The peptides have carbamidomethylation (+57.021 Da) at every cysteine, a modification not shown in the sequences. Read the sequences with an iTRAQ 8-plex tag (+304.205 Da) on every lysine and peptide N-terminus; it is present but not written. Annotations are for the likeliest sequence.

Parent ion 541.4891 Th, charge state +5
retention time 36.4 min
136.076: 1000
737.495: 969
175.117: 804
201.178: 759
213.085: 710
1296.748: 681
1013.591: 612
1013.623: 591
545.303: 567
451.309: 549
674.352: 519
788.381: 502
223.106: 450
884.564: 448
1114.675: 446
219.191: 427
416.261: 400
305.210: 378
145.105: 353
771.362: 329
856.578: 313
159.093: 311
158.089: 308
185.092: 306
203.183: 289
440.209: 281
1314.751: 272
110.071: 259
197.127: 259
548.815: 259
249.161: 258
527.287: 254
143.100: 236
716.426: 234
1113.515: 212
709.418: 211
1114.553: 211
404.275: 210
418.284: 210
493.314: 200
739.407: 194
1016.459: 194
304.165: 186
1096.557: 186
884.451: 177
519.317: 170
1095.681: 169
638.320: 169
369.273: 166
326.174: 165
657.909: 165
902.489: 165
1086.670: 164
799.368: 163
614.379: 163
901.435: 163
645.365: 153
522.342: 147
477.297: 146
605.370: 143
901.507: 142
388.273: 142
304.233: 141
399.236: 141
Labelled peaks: 136.08 (imm(Y)); 175.12 (y1); 305.21 (intact tag); 399.24 (y3-17); 416.26 (y3); 527.29 (y4-18); 545.30 (y4); 605.37 (b5-18^2+); 614.38 (b5^2+); 657.91 (b6^2+); 674.35 (y5); 771.36 (y6-17); 788.38 (y6); 856.58 (a2); 884.45 (y7-17); 884.56 (b2); 901.44 (y15-18^2+); 1013.62 (b3); 1086.67 (a4); 1114.68 (b4)
Interpretation: KFETLSYLPDLNEEQLR, probability 99%
Formula: C108[13C]14H195N29[15N]2O37; Calculated mass: 2702.4741 Da; Precursor error: -24.0 ppm; Intensity explained: 37%; Backbone bonds with an ion: 10 of 16; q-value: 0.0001; Protein match: Ribulose bisphosphate carboxylase small subunit, chloroplastic (RBCS, A0A444X9E1); Location: 69-85; Stretches of unproven order: K1-F2, Y7-L11, Q15-L16

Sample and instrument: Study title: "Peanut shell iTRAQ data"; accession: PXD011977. The sample comes from Arachis hypogaea. Protein cleavage by trypsin. The instrument was TripleTOF 5600.